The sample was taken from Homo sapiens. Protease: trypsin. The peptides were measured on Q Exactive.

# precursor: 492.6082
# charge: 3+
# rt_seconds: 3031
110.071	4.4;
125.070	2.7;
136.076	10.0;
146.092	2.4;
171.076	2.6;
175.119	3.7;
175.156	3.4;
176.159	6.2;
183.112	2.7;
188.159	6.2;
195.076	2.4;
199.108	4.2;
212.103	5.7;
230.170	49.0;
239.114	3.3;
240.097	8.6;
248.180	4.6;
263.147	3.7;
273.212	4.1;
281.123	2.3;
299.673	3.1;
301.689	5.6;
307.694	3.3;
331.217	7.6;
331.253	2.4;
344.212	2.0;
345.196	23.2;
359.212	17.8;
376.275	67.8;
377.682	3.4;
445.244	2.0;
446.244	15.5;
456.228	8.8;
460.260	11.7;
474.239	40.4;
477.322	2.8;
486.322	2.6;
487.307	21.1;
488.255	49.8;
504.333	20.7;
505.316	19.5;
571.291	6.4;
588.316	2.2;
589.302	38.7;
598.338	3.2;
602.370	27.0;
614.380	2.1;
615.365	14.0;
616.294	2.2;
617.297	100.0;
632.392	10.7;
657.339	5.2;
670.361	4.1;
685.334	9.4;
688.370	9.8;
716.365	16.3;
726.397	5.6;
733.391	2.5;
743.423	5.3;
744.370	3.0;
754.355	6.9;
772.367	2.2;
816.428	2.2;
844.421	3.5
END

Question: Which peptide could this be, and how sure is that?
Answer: [TMT6plex]-EEEVQQQK[TMT6plex]
ID confidence: 99%

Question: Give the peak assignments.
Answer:
230.170 whole tag
331.217 a1
359.212 b1
376.275 y1
460.260 a2
486.322 y2-H2O
487.307 y2-NH3
488.255 b2
504.333 y2
589.302 a3
614.380 y3-H2O
615.365 y3-NH3
617.297 b3
632.392 y3
688.370 a4
716.365 b4
743.423 y4-NH3
816.428 a5
844.421 b5

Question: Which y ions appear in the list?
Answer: y1, y2 and y3.

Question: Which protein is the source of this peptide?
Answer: FAS-associated factor 2 (FAF2, Q96CS3), residues 322 to 329.